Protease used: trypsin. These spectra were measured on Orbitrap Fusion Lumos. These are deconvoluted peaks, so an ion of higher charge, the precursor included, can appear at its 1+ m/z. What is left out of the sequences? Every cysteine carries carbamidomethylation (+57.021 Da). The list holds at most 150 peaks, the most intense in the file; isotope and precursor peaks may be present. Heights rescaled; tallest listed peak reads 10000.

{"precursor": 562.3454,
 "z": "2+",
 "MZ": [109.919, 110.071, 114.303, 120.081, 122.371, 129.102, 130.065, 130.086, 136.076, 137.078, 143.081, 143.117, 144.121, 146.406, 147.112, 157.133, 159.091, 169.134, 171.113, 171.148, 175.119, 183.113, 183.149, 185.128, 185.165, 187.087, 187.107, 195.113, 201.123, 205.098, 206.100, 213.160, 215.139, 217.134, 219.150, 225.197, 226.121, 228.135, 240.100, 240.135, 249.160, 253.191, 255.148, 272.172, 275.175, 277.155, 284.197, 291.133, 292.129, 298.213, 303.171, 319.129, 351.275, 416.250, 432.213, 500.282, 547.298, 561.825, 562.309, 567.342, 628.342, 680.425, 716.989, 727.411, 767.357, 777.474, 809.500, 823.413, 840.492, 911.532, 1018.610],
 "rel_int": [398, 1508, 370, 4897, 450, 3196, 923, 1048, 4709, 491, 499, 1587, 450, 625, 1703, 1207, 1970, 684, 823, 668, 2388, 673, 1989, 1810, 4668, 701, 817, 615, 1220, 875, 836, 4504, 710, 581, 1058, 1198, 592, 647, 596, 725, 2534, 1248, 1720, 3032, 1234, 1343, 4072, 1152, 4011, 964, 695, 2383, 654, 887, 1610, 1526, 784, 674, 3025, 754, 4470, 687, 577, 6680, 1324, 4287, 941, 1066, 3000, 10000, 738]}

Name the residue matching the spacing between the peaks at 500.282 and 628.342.
Between the peaks lies a gap of 128.060, matching glutamine (Q), for which the residue mass is 128.059.

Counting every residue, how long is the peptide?
Its length is 10 residues.

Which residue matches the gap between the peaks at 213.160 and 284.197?
The residue mass of alanine (A) is 71.037, which matches the gap of 71.037.

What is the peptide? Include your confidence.
VLALVQEVPR (99%)

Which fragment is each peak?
{"911.532": "y8", "727.411": "y6", "185.165": "a2", "213.160": "b2", "628.342": "y5", "284.197": "b3", "272.172": "y2", "840.492": "y7", "175.119": "y1", "255.148": "y2-NH3", "500.282": "y4", "298.213": "int. LAL"}